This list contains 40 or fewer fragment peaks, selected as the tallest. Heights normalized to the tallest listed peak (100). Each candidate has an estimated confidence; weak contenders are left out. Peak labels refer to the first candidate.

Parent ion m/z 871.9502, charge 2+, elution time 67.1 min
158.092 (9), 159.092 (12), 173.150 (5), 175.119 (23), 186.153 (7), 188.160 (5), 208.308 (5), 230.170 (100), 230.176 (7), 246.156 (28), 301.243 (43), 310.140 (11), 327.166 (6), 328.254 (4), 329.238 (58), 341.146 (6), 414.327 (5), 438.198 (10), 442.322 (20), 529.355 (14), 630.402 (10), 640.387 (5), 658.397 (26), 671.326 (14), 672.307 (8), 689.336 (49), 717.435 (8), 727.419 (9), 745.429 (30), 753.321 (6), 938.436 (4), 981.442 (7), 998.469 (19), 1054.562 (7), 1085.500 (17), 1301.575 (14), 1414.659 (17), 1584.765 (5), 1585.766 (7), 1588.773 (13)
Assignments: y1+ at 175.119 | y2+ at 246.156 | y5+ at 689.336 | y8+ at 998.469 | y9+ at 1085.500 | y11+ at 1301.575 | y12+ at 1414.659 | b1+ at 329.238 | b2+ at 442.322 | b3+ at 529.355 | b4+ at 658.397 | b5+ at 745.429 | b8+ at 1054.562 | y1-NH3+ at 158.092 | y5-H2O+ at 671.326 | y5-NH3+ at 672.307 | y8-NH3+ at 981.442 | b4-H2O+ at 640.387 | b5-H2O+ at 727.419 | a1+ at 301.243 | a2+ at 414.327 | a4+ at 630.402 | a5+ at 717.435 | internal-PPD at 310.140 | internal-PDQ at 341.146 | internal-PPDQ at 438.198 | internal-PPDQWE at 753.321 | imm. W at 159.092 | cleaved tag at 230.170
Sequences that fit:
#1 [+229.1629]-VISESPPDQWEAR, 99%
PTMs: a TMT 6/10/11-plex tag on the N-terminus; Bonds covered: 8 of 12; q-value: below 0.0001; Source protein: Stalled ribosome sensor GCN1 (GCN1, Q92616); Residues: 1222-1234; Observed mass: 1741.886 Da; Residues the ladder does not order: P6-D8, Q9-E11

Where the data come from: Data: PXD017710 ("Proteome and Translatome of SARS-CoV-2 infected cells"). The sample is from Homo sapiens. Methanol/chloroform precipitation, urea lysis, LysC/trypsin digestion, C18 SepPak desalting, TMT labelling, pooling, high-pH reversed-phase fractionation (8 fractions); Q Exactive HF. Experimental condition: run type: fraction series; material: cells; fraction: 2. Protease: trypsin. Acquisition: HCD on Q Exactive HF.